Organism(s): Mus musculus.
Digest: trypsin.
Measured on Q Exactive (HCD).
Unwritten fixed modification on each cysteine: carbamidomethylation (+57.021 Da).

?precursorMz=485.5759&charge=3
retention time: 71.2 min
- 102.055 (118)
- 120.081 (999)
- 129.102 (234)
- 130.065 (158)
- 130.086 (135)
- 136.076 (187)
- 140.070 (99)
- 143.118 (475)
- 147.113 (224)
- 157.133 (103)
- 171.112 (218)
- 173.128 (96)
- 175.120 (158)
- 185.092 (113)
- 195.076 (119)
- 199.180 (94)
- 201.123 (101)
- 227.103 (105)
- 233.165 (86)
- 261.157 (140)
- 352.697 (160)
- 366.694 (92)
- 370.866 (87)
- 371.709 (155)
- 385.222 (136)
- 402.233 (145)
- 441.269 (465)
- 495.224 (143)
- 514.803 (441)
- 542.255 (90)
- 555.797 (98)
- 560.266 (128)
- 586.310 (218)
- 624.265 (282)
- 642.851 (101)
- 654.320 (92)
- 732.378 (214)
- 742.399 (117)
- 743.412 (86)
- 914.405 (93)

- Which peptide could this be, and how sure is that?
  FLREWVESM(ox)GGK
Conf.: 0.99

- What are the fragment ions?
  147.113 y1, 495.224 y5, 624.265 y6, 654.320 y11++, 261.157 b2, 732.378 b5, 366.694 b5++, 129.102 y1-H2O, 130.086 y1-NH3, 560.266 y6-CH4SO, 233.165 a2, 102.055 Imm-E, 120.081 Imm-F

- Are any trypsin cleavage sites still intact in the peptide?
  1 missed: after R3.

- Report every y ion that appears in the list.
  y1, y5, y6 and y11.

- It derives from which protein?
  Hsc70-interacting protein (St13, Q99L47), residues 30 to 41.

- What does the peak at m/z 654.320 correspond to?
  The m/z 654.320 peak is y11++, meaning the last 11 residues (LREWVESMGGK), charge 2+.